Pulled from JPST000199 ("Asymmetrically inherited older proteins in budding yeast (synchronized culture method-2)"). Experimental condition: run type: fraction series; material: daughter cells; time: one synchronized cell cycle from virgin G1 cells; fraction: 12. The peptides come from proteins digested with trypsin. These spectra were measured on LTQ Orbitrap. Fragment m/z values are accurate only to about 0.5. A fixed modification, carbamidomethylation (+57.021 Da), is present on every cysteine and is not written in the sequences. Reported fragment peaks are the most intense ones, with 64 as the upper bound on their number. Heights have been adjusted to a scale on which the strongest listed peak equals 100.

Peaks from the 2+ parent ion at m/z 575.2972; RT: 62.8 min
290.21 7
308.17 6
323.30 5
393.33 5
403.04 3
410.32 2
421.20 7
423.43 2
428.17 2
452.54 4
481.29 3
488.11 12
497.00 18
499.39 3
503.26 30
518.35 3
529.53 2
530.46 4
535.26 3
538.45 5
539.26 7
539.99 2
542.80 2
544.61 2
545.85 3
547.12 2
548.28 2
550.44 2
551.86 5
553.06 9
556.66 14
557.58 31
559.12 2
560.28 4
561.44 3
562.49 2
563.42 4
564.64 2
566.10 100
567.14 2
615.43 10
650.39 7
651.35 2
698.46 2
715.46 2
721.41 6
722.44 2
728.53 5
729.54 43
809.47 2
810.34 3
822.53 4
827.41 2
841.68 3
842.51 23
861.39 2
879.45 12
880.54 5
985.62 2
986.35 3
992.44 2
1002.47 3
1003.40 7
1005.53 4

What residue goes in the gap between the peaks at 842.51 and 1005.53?
Here the gap is 163.02, a match for tyrosine (Y) with its residue mass of 163.06.

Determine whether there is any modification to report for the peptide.
Yes. Modification entry: a heavy SILAC label on K10.

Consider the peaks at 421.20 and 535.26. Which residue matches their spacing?
Gap of 114.06 observed, consistent with residue mass 114.04 for asparagine (N).

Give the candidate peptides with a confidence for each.
#1 GSYINYEGLK[Label:13C(6)], probability 99%

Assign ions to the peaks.
y3 323.30 | y5 615.43 | y6 729.54 | y7 842.51 | y8 1005.53 | y8^2+ 503.26 | b3 308.17 | b4 421.20 | b5 535.26 | b6 698.46 | b7 827.41 | b3-H2O 290.21 | b5-NH3 518.35 | b7-H2O 809.47 | b7-NH3 810.34 | a4 393.33 | parent-H2O^2+ 566.10

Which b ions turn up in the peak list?
b3, b4, b5, b6 and b7.

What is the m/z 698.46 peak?
m/z: 698.46 | Ion: b6 | Description: the first 6 residues (GSYINY), charge 1+

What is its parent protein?
Vacuolar transporter chaperone complex subunit 2 (VTC2, P43585), residues 17 to 26.

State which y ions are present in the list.
y3, y5, y6, y7 and y8.